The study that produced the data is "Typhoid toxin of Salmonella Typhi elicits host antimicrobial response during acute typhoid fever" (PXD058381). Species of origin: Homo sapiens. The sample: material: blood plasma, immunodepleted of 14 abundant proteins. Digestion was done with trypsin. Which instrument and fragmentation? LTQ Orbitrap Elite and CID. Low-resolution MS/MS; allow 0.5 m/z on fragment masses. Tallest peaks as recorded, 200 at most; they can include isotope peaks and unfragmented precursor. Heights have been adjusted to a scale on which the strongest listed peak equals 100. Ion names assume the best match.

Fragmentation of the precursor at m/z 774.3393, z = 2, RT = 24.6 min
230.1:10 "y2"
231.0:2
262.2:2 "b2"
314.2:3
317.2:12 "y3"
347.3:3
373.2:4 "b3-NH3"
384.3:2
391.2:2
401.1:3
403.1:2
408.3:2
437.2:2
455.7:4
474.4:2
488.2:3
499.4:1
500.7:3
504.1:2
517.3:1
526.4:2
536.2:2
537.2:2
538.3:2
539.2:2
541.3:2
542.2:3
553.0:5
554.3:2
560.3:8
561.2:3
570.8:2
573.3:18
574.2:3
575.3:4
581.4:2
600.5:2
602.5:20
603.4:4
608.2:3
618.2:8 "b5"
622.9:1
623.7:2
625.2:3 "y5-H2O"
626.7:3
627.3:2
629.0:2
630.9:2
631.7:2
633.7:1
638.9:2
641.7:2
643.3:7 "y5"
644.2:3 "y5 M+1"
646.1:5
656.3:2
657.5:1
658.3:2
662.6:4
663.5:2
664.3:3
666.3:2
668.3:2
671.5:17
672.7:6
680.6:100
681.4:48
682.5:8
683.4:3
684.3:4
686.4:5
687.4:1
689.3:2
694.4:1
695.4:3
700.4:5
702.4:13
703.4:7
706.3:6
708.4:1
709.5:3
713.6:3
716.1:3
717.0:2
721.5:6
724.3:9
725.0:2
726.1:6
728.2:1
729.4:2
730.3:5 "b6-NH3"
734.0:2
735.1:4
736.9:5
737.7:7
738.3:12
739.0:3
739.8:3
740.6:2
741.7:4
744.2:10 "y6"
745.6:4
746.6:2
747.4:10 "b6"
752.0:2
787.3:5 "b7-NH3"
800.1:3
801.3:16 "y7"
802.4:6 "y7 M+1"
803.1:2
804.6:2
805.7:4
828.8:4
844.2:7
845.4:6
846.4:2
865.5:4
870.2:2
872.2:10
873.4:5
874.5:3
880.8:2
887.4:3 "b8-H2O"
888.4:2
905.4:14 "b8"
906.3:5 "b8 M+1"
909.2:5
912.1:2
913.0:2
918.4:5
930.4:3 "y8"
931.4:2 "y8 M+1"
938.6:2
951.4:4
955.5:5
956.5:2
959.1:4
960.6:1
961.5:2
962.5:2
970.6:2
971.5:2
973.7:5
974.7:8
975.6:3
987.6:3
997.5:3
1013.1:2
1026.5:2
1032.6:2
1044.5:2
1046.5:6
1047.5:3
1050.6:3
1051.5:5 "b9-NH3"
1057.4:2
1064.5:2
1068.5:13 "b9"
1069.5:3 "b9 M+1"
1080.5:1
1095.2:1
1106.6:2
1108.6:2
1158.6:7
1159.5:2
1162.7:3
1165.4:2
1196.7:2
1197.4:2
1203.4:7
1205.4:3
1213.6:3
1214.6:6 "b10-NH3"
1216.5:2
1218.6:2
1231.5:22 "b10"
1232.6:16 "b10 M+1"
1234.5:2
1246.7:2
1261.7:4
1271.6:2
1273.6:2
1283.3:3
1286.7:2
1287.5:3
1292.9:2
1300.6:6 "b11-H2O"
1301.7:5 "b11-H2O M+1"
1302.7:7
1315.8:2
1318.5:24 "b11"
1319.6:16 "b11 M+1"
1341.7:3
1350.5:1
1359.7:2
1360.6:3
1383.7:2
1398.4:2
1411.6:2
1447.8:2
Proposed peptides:
1. FNKNNEGTYYSPN (99%)
Modified residues: none | Formula: C68H94N18O24 | Calculated mass: 1546.6688 Da | Intensity explained: 26% | Bonds covered: 8 of 12 | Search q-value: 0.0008 | Protein match: Ceruloplasmin (CP, P00450) | Protein's organism: Homo sapiens | Termini: one end was not made by the enzyme | Order not shown by the fragments: F1-N2, K3-N5, P12-N13